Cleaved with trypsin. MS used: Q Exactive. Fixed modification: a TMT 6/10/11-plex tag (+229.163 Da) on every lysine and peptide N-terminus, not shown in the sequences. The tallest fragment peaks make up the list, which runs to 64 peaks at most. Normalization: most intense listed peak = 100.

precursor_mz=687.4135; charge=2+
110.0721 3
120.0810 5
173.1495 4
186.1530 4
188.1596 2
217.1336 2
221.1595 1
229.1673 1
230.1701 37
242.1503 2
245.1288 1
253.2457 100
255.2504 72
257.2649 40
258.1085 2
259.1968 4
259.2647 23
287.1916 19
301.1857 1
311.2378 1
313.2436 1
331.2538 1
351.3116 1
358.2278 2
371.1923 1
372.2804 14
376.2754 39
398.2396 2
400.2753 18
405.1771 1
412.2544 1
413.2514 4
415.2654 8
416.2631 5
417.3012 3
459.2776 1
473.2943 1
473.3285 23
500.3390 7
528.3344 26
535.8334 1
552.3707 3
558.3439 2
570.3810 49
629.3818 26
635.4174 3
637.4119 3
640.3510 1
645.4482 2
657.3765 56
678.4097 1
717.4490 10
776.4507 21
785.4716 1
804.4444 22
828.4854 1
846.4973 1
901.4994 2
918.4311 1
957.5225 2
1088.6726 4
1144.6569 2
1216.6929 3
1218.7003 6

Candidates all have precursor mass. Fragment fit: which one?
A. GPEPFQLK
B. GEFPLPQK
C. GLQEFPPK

C, sequence GLQEFPPK.

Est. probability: 99%
Assignments:
376.2754  y(1) +K
473.3285  y(2) +P
570.3810  y(3) +P
717.4490  y(4) +F
846.4973  y(5) +E
287.1916  b(1) +G
400.2753  b(2) +L
528.3344  b(3) +Q
657.3765  b(4) +E
804.4444  b(5) +F
901.4994  b(6) +P
552.3707  y(3)-H2O
828.4854  y(5)-H2O
957.5225  y(6)-NH3
640.3510  b(4)-NH3
259.1968  a(1)
372.2804  a(2)
500.3390  a(3)
629.3818  a(4)
776.4507  a(5)
678.4097  parent-H2O++
217.1336  int. FP-CO
242.1503  int. LQ
245.1288  int. FP
258.1085  int. QE
371.1923  int. LQE
405.1771  int. QEF
120.0810  immonium F
230.1701  whole tag